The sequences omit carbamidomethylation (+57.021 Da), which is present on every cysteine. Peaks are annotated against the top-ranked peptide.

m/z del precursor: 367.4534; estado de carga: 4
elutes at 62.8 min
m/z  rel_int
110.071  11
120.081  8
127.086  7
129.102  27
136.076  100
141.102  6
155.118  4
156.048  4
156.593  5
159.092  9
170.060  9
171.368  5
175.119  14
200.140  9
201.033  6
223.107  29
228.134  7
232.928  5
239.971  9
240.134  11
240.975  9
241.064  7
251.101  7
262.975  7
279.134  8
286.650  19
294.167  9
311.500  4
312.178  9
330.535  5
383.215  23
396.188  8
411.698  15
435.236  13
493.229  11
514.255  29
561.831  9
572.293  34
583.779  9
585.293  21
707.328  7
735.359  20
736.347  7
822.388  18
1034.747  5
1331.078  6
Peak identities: 110.07: imm. H; 156.59: y(2)^2; 175.12: y(1); 294.17: y(2)-H2O; 312.18: y(2); 383.22: y(3); 396.19: b(4)-H2O; 514.26: y(4); 585.29: y(5)
Match: QGVEKINIAMAHR [fairly high]
Elemental formula: C62H107N21O18S | Theoretical neutral mass: 1465.7824 Da | Share of listed intensity explained: 21% | Bond coverage: 5 of 12 | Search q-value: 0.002 | Order taken from the database: Q1-I8
Probably mixed in: LYSYHRPY, charge 3, m/z 366.85; its peaks: 279.13: y(2); 435.24: y(3); 572.29: y(4); 735.36: y(5); 822.39: y(6)

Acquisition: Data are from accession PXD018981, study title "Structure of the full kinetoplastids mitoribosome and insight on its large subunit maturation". The study's record names Leishmania tarentolae and Trypanosoma cruzi cruzi. Protein cleavage by trypsin. The mass spectrometer was Q Exactive.